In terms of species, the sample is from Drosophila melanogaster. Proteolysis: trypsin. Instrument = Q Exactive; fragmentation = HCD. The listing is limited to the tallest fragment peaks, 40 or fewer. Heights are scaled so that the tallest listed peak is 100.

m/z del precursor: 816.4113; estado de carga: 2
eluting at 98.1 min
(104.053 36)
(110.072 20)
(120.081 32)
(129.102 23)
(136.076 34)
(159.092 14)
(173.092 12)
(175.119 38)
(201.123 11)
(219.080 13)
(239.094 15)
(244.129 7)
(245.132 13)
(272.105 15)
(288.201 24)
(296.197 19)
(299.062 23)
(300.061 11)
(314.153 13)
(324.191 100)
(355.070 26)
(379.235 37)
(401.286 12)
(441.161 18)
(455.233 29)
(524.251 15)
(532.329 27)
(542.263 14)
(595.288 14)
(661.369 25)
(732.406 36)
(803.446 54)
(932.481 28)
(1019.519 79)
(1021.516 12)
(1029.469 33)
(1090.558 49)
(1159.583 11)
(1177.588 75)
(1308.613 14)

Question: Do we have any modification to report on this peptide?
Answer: Yes, this peptide carries cyclisation to pyroglutamate on the N-terminus.

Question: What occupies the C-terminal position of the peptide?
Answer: Arginine, symbol R.

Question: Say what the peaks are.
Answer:
104.05  imm. M
175.12  y(1)
219.08  internal MS
245.13  internal LM
288.20  y(2)
296.20  a(3)
324.19  b(3)
401.29  y(3)
455.23  b(4)
524.25  b(5)-18
532.33  y(4)
542.26  b(5)
595.29  b(6)-18
661.37  y(5)
732.41  y(6)
803.45  y(7)
932.48  y(8)
1019.52  y(9)
1090.56  y(10)
1159.58  y(11)-18
1177.59  y(11)

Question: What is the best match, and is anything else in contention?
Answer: {"(pyro)-QVLMSASEAAEMILR": "confident, 99%"}

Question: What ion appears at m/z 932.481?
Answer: The m/z 932.481 peak is y(8), meaning the last 8 residues (EAAEMILR), charge 1+.

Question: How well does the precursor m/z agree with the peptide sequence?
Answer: Since the calculated m/z is 816.4102, the error works out to +1.3 ppm.

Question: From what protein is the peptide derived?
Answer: T-complex protein 1 subunit beta (CCT2, Q9W392), residues 502 to 516.

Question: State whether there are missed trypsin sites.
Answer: Zero missed sites.